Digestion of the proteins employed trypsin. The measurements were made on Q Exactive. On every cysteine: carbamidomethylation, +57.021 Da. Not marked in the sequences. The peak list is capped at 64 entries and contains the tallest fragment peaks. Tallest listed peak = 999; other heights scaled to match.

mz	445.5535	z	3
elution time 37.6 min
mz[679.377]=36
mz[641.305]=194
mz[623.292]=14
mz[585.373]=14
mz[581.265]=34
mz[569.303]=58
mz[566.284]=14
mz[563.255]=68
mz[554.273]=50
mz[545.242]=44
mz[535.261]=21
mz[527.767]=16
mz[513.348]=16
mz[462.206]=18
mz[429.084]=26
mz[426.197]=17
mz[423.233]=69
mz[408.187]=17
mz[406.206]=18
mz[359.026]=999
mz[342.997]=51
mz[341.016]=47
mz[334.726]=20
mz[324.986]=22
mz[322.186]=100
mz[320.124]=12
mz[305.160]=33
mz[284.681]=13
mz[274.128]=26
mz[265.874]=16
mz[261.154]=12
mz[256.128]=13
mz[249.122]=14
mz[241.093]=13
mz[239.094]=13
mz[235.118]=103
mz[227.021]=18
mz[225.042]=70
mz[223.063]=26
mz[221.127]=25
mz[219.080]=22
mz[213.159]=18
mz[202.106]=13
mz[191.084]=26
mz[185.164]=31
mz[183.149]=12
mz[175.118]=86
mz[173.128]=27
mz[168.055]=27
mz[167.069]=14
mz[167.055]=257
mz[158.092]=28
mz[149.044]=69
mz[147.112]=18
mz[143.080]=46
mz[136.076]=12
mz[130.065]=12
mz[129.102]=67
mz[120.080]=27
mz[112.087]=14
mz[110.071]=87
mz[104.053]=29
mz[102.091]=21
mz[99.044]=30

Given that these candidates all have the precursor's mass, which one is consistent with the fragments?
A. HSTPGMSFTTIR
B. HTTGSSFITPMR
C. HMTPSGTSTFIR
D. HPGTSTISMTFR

Answer: D

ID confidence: very high
Annotation:
641.305  y5
235.118  b2
322.186  y2
110.071  immonium H
175.118  y1
423.233  y3
563.255  b6-H2O
554.273  y4
581.265  b6
305.160  y2-NH3
104.053  immonium M
158.092  y1-NH3
120.080  immonium F
274.128  b3-H2O
406.206  y3-NH3
462.206  b5-H2O
623.292  y5-H2O
112.087  immonium R-NH3
256.128  internal-PGT
320.124  internal-SMT